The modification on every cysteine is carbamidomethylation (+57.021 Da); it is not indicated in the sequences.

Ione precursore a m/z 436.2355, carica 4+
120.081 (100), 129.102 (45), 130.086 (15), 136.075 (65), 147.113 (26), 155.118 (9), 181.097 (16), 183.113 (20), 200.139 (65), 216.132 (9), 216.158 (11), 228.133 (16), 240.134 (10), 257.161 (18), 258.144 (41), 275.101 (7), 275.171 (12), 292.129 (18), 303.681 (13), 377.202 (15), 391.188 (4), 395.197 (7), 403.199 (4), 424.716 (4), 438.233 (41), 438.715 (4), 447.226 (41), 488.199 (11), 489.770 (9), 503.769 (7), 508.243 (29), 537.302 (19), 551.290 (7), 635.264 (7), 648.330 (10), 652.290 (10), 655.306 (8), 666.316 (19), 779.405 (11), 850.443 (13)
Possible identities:
#1 NIDKVAHDLAQVYQK, near certain
Error: -1.7 ppm | Cleavages seen: 8 of 14 | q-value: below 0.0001 | Species: Streptococcus mutans | Order taken from the database: N1-I2, D3-A6, H7-D8, A10-Q11
Fragment assignments:
120.081 (100) = ?, 129.102 (45) = y1-H2O, 130.086 (15) = y1-NH3, 136.075 (65) = imm(Y), 147.113 (26) = y1, 155.118 (9) = ?, 181.097 (16) = ?, 183.113 (20) = ?, 200.139 (65) = a2, 216.132 (9) = ?, 216.158 (11) = ?, 228.133 (16) = b2, 240.134 (10) = ?, 257.161 (18) = y2-H2O, 258.144 (41) = y2-NH3, 275.101 (7) = ?, 275.171 (12) = y2, 292.129 (18) = internal-YQ, 303.681 (13) = ?, 377.202 (15) = ?, 391.188 (4) = ?, 395.197 (7) = ?, 403.199 (4) = ?, 424.716 (4) = ?, 438.233 (41) = y3, 438.715 (4) = b8-NH3 2+, 447.226 (41) = b8 2+, 488.199 (11) = ?, 489.770 (9) = ?, 503.769 (7) = b9 2+, 508.243 (29) = ?, 537.302 (19) = y4, 551.290 (7) = y9 2+, 635.264 (7) = ?, 648.330 (10) = y5-NH3, 652.290 (10) = ?, 655.306 (8) = ?, 666.316 (19) = ?, 779.405 (11) = ?, 850.443 (13) = ?

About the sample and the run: Origin (species): Streptococcus mutans serotype C. Sample details: material: cytoplasmic membrane; medium: Terleckyj defined medium; genotype: wild type. Proteolysis was carried out with trypsin. MS instrument: Q Exactive HF.